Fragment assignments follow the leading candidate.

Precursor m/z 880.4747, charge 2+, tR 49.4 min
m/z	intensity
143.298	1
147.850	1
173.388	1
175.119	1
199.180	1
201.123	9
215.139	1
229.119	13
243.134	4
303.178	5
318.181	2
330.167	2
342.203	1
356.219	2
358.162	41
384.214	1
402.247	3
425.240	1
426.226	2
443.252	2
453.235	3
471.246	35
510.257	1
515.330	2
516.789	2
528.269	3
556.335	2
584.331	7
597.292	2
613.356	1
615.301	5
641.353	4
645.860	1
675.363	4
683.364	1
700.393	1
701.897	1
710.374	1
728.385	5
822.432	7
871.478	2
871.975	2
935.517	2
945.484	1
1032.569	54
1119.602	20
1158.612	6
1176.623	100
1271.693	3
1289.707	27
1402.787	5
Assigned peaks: {"y1+ +R": 175.119, "y3+ +GA": 303.178, "y4+ +V": 402.247, "y5+ +I": 515.330, "y6+ +C(cam)": 675.363, "y7+ +F": 822.432, "y8+ +I": 935.517, "y9+ +P": 1032.569, "y9++": 516.789, "y10+ +S": 1119.602, "y11+ +G": 1176.623, "y12+ +I": 1289.707, "y13+ +L": 1402.787, "y13++": 701.897, "b2+ +DL": 229.119, "b3+ +E": 358.162, "b4+ +L": 471.246, "b5+ +I": 584.331, "b6+ +G": 641.353, "b7+ +S": 728.385, "y11-H2O+": 1158.612, "y12-H2O+": 1271.693, "b4-H2O+": 453.235, "b7-H2O+": 710.374, "a2+": 201.123, "a3+": 330.167, "a4+": 443.252, "a5+": 556.335, "a6+": 613.356, "a7+": 700.393, "precursor-H2O++": 871.478, "internal-LE-CO": 215.139, "internal-LE": 243.134, "internal-LEL": 356.219, "precursor-H2O++ isotope": 871.975}
Possible peptides:
  DLELIGSPIFC(cam)IVGAR: secure, 99%
Mods: carbamidomethylation on C11
Elemental formula: C79H130N20O23S
Precursor mass error: +0.6 ppm
Matched intensity: 94%
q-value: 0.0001
From protein: Proline--tRNA ligase (proS, A0A0D8FWE4)
Location: 516-531
Measured neutral mass: 1758.935 Da

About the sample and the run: Taxon: Ferrimicrobium acidiphilum DSM 19497. Sample conditions: run type: fraction series; strain: DSM 19497; material: cells; fraction: basic reverse phase fraction 04. The protease here was trypsin. Spectra from Orbitrap Fusion, fragmentation method HCD.